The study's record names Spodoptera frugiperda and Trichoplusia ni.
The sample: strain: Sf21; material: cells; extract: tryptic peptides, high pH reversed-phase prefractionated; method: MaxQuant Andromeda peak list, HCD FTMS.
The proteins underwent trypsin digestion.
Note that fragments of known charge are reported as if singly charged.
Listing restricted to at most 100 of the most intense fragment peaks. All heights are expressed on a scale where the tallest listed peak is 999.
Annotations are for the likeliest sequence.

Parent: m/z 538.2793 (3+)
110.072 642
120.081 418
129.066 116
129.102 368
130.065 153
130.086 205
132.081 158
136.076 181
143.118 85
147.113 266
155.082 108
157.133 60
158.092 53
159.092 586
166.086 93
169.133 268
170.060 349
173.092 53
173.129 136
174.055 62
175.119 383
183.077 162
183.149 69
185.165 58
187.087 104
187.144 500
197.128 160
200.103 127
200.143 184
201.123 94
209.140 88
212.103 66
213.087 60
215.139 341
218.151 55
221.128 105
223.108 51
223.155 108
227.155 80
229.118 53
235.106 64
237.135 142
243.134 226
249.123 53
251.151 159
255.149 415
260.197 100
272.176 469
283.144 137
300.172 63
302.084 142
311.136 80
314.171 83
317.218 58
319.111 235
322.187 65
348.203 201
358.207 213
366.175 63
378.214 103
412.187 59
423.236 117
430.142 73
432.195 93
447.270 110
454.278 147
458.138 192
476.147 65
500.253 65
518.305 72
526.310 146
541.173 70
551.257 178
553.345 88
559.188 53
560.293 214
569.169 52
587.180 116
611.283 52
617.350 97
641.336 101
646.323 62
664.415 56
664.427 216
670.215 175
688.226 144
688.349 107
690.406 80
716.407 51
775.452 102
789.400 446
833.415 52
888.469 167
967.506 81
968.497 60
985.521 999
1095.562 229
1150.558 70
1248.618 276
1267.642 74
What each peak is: y1 +R 175.119; y2 +F 322.187; y3 +T 423.236; y4 +H 560.293; y5 +Q 688.349; y6 +T 789.400; y7 +V 888.469; y8 +P 985.521; b2 +WL 300.172; b4 +EA 500.253; b11²⁺ 646.323; y1-NH3 158.092; y8-H2O 967.506; y8-NH3 968.497; y9-H2O 1095.562; b5-NH3 611.283; a2 272.176; int(LEA) 314.171; imm. H 110.072; imm. F 120.081; imm. W 159.092
Peptide: WLEAQPVTQHTFR [99%]
Formula: C74H109N21O20
Theoretical neutral mass: 1611.8158 Da
Precursor mass error: +0.2 ppm
Explained intensity: 34%
Cleavages seen: 10 of 12
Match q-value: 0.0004
Neutral mass: 1611.816 Da
Order not fixed by the main ion series: W1-L2, E3-A4